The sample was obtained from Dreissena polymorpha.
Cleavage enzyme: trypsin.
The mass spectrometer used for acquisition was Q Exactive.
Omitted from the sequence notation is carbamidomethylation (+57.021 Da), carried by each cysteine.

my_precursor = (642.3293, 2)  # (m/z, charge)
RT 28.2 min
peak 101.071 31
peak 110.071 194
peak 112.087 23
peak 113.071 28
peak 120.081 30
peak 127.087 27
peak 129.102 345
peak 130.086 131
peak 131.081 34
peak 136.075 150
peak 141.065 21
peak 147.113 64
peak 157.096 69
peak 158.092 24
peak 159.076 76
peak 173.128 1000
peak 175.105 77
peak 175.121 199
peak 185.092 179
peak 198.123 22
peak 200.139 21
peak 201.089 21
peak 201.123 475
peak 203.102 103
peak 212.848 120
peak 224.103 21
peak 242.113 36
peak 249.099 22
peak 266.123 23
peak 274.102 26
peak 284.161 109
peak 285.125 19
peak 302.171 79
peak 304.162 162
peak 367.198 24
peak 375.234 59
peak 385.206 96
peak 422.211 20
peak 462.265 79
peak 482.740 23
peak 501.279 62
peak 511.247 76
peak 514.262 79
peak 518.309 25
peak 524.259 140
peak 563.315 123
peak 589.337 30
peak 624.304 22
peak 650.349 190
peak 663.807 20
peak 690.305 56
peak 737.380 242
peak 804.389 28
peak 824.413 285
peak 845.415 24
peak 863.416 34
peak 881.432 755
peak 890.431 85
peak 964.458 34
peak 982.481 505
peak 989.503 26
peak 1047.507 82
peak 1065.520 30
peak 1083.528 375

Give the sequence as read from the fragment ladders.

The precursor m/z of 642.3293 at charge 2+ translates to a neutral mass of 1282.644 Da.

y-ion series, C-terminus onward, starting at 19.018 (water plus a proton):
y1 175.121: +156.103 = R
y3 375.234: +200.113 = a gap consistent with L/I + S, or T + V
y4 462.265: +87.031 = S
y5 563.315: +101.050 = T
y6 650.349: +87.034 = S
y7 737.380: +87.031 = S
y8 824.413: +87.033 = S
y9 881.432: +57.019 = G
y10 982.481: +101.049 = T
y11 1083.528: +101.047 = T
From the final y ion to the whole peptide (MH+): 200.12 = a gap consistent with L/I + S, or T + V

From the N-terminus, the b series, with one proton (1.007) as its origin:
b2 201.123: +200.116 = a gap consistent with L/I + S, or T + V
b3 302.171: +101.048 = T

From these steps alone: [200.116 Da]TTGSSSTS[200.113 Da]R.

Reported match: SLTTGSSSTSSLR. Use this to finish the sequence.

SL weighs 200.116, for the gap of 200.116.
SL weighs 200.116, for the gap of 200.113.
The whole peptide comes to 1282.636 Da, against 1282.644 measured.

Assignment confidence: very likely
Interpreted peaks: 112.087 [Imm-R-17], 131.081 [internal TG-28], 141.065 [internal TG-18], 158.092 [y1-17], 159.076 [internal TG], 173.128 [a2], 175.121 [y1], 185.092 [internal TT-18], 201.123 [b2], 203.102 [internal TT], 284.161 [b3-18], 302.171 [b3], 375.234 [y3], 385.206 [b4-18], 462.265 [y4], 482.740 [y10-18^2], 563.315 [y5], 650.349 [y6], 737.380 [y7], 824.413 [y8], 863.416 [y9-18], 881.432 [y9], 964.458 [y10-18], 982.481 [y10], 1065.520 [y11-18], 1083.528 [y11]